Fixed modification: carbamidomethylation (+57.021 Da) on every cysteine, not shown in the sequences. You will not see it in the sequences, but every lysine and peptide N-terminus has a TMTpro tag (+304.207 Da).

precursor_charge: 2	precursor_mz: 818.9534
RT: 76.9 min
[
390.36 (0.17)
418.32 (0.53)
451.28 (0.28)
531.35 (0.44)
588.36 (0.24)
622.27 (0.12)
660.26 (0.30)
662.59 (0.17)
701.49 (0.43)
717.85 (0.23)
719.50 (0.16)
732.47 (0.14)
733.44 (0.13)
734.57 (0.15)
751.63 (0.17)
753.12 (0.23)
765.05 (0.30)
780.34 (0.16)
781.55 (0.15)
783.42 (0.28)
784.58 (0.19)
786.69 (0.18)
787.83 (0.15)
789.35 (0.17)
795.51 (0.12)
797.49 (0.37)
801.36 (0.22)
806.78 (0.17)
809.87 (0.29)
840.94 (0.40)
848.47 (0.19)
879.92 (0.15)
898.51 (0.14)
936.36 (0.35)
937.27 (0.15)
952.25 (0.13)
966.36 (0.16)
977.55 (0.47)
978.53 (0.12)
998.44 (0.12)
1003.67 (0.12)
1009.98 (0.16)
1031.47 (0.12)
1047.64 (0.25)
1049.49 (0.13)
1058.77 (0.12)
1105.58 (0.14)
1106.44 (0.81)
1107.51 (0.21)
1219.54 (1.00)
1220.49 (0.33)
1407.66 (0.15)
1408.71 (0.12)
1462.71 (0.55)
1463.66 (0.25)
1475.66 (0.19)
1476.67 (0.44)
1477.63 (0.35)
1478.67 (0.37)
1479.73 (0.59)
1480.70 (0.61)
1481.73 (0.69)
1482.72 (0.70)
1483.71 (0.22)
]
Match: LLGIFEQNQDR - almost certain, 99%
Modified residues: only the fixed ones
Formula: C66[13C]7H118N18[15N]2O22
Monoisotopic mass: 1635.8905 Da
Precursor mass error: +1.1 ppm
Matched intensity: 42%
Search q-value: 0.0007
Observed mass: 1635.892 Da
Order not shown by the fragments: N8-D10
Fragment matches: 1219.54 y10, 1106.44 y9, 1462.71 b10, 418.32 b1, 977.55 b6, 531.35 b2, 701.49 b4, 936.36 y7, 1220.49 y10 isotope, 660.26 y5, 809.87 precursor-H2O++, 1463.66 b10 isotope, 588.36 b3, 1107.51 y9 isotope, 848.47 b5, 390.36 a1, 789.35 y6, 937.27 y7 isotope, 1105.58 b7, 1049.49 y8, 978.53 b6 isotope, 1031.47 y8-H2O

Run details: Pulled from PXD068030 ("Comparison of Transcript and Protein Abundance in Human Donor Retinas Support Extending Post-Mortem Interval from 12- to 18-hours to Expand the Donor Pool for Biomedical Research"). Biological source: Homo sapiens. Sample details: material: retina (macular punch inferior to fovea); mixed in multiplex: post-mortem interval 12 h and 18 h, 7 donors; fraction: high pH fraction 31% acetonitrile. Digestion was done with trypsin. Precursors were fragmented using CID; instrument: Orbitrap Eclipse. Fragment m/z values are accurate only to about 0.5.